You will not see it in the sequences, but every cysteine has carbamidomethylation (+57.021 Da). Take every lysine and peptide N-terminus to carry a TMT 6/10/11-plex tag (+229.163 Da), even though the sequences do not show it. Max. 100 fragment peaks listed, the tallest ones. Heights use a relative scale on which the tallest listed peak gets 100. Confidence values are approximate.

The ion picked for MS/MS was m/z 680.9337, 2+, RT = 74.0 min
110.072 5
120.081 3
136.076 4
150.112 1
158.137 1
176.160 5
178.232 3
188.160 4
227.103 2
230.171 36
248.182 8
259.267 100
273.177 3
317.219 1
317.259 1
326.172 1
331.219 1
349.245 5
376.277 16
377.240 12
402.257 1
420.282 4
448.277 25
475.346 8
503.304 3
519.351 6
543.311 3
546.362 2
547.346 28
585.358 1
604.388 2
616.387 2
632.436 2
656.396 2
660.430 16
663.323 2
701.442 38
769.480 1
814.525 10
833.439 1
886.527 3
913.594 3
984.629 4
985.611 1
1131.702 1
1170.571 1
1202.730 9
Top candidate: FAVLPEVK
Confidence in the match: confident
PTMs: only the fixed ones | Intensity explained: 57% | From protein: Quinol oxidase subunit 1 (qoxB, P34956) | Residues: 549-556 | Precursor neutral mass: 1359.853 Da | Specificity: one end was not made by the enzyme | Order not shown by the fragments: none
Explained peaks: 376.28 y1, 475.35 y2, 604.39 y3, 701.44 y4, 814.53 y5, 913.59 y6, 984.63 y7, 377.24 b1, 448.28 b2, 547.35 b3, 660.43 b4, 886.53 b6, 349.25 a1, 420.28 a2, 519.35 a3, 632.44 a4, 227.10 internal PE, 326.17 internal PEV, 120.08 imm. F, 230.17 cleaved tag

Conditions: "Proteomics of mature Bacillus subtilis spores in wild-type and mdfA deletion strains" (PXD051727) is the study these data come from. The origin of the sample is Bacillus subtilis PY79. Sample details: strain: PY79; material: mature spores; extract: high pH reversed-phase peptide fraction; fraction: 6. Proteins were subjected to digestion with trypsin. The experiment used Orbitrap Fusion as its mass spectrometer.